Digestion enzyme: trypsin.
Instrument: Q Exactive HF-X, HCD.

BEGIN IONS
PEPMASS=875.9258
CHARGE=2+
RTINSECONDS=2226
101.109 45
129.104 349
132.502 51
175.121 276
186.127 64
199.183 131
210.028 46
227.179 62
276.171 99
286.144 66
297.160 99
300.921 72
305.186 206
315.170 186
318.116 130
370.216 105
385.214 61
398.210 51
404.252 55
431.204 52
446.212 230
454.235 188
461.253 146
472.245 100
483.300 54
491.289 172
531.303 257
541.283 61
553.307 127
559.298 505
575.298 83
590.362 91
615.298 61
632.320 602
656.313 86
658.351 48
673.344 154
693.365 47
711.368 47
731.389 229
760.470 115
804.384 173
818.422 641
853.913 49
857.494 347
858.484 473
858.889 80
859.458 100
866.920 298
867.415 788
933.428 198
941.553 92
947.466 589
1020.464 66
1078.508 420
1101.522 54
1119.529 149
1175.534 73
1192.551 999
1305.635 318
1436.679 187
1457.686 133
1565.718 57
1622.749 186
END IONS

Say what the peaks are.
  101.109 a1
  175.121 y1
  186.127 b2
  276.171 y2
  297.160 b3-H2O
  315.170 b3
  318.116 int(GEM)
  431.204 int(GEMI)
  446.212 b4
  461.253 y4
  531.303 a5
  541.283 b5-H2O
  559.298 b5
  575.298 y5
  615.298 y6-NH3
  632.320 y6
  656.313 b6-NH3
  673.344 b6
  731.389 y7
  804.384 b7
  818.422 y8
  866.920 parent-H2O^2+
  867.415 parent-NH3^2+
  933.428 b8
  947.466 y9
  1020.464 b9
  1078.508 y10
  1101.522 b10-H2O
  1119.529 b10
  1175.534 y11-NH3
  1192.551 y11
  1305.635 y12
  1436.679 y13
  1565.718 y14
  1622.749 y15

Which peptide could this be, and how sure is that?
KGEMINMESVGNGQTR (99%)

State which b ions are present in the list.
b2, b3, b4, b5, b6, b7, b8, b9 and b10.

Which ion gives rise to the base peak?
The m/z 1192.551 peak is y11, meaning the last 11 residues (NMESVGNGQTR), charge 1+.

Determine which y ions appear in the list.
y1, y2, y4, y5, y6, y7, y8, y9, y10, y11, y12, y13, y14 and y15.

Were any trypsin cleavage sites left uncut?
Cleavage was missed after K1, for a total of 1.